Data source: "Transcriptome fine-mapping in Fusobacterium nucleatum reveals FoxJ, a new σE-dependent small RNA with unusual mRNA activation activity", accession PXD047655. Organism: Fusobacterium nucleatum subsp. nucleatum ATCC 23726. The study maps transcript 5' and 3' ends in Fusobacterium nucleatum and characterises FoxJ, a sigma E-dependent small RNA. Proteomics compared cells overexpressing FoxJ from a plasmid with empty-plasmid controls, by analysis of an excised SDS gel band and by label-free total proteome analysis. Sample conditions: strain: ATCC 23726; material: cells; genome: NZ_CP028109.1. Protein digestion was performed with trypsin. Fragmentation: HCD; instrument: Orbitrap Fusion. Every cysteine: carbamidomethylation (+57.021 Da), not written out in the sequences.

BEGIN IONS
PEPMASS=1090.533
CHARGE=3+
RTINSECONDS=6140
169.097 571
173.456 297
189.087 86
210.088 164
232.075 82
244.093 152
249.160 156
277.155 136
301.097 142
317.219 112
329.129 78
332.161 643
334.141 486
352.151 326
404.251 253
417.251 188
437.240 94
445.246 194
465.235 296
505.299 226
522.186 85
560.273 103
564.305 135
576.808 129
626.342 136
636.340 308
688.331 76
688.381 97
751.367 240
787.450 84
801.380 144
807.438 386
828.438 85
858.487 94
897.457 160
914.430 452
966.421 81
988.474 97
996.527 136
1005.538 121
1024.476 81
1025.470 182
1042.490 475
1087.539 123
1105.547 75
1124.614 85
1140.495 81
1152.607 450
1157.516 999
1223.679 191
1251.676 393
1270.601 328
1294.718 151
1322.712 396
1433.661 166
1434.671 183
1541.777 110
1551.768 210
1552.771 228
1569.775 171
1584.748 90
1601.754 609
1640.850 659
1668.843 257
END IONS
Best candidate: STYLVSRPTFVACSVPAYLN[Deamidated]QYDMTSGLK
How sure: secure
Modified residues: deamidation on N20
Theoretical neutral mass: 3268.5784 Da
Matched intensity: 87%
Cleavages seen: 21 of 28
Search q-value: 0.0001
Source protein: Pyruvate synthase (nifJ, D5RD18)
Position in protein: 476-504
Taxon: Fusobacterium nucleatum
Residues the ladder does not order: S1-T2, S6-R7, P8-T9, C13-S14, P16-A17, G27-K29
Marked peaks: 169.097 = internal PA, 189.087 = b2+, 232.075 = internal AC, 244.093 = internal N[Deamidated]Q, 249.160 = internal YL-CO, 277.155 = internal YL, 317.219 = y3+, 332.161 = internal PAY, 334.141 = b3-H2O+, 352.151 = b3+, 404.251 = y4+, 437.240 = a4+, 445.246 = internal PTFV, 465.235 = b4+, 505.299 = y5+, 522.186 = internal N[Deamidated]QYD, 560.273 = internal PAYLN[Deamidated], 564.305 = b5+, 576.808 = b10++, 626.342 = b11++, 636.340 = y6+, 688.331 = internal PAYLN[Deamidated]Q, 751.367 = y7+, 801.380 = y14++, 807.438 = b7+, 914.430 = y8+, 1005.538 = b9+, 1024.476 = y9-H2O+, 1025.470 = y9-NH3+, 1042.490 = y9+, 1105.547 = b20-H2O++, 1124.614 = a10+, 1140.495 = y10-NH3+, 1152.607 = b10+, 1157.516 = y10+, 1223.679 = a11+, 1251.676 = b11+, 1270.601 = y11+, 1294.718 = a12+, 1322.712 = b12+, 1433.661 = y12+, 1434.671 = y12+ M+1, 1541.777 = a14+, 1551.768 = b14-H2O+, 1552.771 = b14-H2O+ M+1, 1569.775 = b14+, 1601.754 = y14+, 1640.850 = a15+, 1668.843 = b15+